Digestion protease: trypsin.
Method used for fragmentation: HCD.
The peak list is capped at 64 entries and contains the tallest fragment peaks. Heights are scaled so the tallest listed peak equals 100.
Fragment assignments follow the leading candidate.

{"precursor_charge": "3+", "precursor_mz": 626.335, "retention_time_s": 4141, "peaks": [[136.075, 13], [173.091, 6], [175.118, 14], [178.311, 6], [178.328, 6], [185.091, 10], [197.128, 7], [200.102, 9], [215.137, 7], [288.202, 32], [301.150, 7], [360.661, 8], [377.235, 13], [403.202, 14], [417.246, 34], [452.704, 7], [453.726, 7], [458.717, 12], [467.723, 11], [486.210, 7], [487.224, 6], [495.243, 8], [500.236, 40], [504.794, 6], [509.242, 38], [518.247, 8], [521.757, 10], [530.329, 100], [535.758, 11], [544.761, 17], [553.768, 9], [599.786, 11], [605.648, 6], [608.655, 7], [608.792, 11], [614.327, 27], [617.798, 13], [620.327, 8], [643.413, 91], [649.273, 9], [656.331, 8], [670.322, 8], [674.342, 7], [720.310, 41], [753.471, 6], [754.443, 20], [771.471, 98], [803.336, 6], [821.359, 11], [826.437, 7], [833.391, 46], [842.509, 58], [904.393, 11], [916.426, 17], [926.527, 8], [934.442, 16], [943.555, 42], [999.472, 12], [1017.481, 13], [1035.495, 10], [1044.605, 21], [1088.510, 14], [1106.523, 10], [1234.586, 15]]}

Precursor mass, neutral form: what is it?
1875.983 Da, where the mass equals 3 times (m/z − 1.00728).

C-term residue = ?
Arginine [R].

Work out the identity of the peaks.
175.12: y1 +R; 288.20: y2 +L; 417.25: y3 +E; 530.33: y4 +L; 643.41: y5 +L; 771.47: y6 +Q; 842.51: y7 +A; 943.56: y8 +T; 1044.61: y9 +T; 486.21: b4; 649.27: b5 +Y; 720.31: b6 +A; 360.66: b6++; 833.39: b7 +L; 934.44: b8 +T; 467.72: b8++; 1035.50: b9 +T; 518.25: b9++; 1106.52: b10 +A; 553.77: b10++; 1234.59: b11 +Q; 617.80: b11++; 674.34: b12++ +L; 753.47: y6-H2O; 754.44: y6-NH3; 377.24: y6-H2O++; 926.53: y8-NH3; 916.43: b8-H2O; 458.72: b8-H2O++; 1017.48: b9-H2O; 509.24: b9-H2O++; 1088.51: b10-H2O; 544.76: b10-H2O++; 608.79: b11-H2O++; 620.33: prec-H2O+++; 173.09: int. TA; 197.13: int. LT-H2O; 200.10: int. AQ; 215.14: int. LT; 301.15: int. TAQ; 136.08: immonium Y

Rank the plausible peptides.
YGHQYALTTAQLLELR - 99%

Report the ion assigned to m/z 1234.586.
mz=1234.586; ion=b11; description=the first 11 residues (YGHQYALTTAQ), charge 1+